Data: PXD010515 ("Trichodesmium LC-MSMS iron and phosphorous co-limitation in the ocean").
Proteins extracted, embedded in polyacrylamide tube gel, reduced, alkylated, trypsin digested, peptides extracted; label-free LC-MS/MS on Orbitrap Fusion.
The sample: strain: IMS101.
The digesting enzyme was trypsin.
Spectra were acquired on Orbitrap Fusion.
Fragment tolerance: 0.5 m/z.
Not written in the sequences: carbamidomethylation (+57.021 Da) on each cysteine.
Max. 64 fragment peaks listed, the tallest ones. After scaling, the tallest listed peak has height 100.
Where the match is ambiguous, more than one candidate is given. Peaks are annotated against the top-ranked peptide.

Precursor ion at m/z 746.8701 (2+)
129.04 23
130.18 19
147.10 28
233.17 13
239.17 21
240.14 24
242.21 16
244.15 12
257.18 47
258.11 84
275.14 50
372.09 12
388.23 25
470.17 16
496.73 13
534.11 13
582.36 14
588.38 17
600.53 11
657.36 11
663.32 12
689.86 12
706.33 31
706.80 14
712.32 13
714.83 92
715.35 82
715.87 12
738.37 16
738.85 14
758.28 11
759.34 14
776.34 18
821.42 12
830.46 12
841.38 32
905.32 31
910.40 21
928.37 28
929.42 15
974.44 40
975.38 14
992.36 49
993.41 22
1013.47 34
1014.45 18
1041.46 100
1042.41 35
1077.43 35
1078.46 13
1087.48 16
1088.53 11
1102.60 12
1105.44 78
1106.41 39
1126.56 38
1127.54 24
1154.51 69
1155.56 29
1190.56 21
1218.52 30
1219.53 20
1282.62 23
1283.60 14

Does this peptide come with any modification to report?
Yes, the peptide carries oxidation on M3.

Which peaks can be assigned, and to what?
147.10 → y1 +K
275.14 → y2 +Q
388.23 → y3 +I
588.38 → y5 +SL
830.46 → y7 +LE
534.11 → b4
663.32 → b5 +E
776.34 → b6 +L
905.32 → b7 +E
992.36 → b8 +S
496.73 → b8²⁺
1105.44 → b9 +L
1218.52 → b10 +I
129.04 → y1-H2O
257.18 → y2-H2O
258.11 → y2-NH3
758.28 → b6-H2O
759.34 → b6-NH3
974.44 → b8-H2O
1087.48 → b9-H2O
244.15 → a2
1190.56 → a10
993.41 → b8 13C
1088.53 → b9-H2O 13C
1106.41 → b9 13C
1219.53 → b10 13C

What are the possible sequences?
DRM[Oxidation]DELESLIQK
P(correct): 99%

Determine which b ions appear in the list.
b4, b5, b6, b7, b8, b9 and b10.

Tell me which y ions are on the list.
y1, y2, y3, y5 and y7.

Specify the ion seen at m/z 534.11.
At m/z 534.11 the ion is b4, which denotes the first 4 residues (DRMD), charge 1+.

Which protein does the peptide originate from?
Photosystem II protein PsbQ (Tery_1794, Q114M1), residues 51 to 62.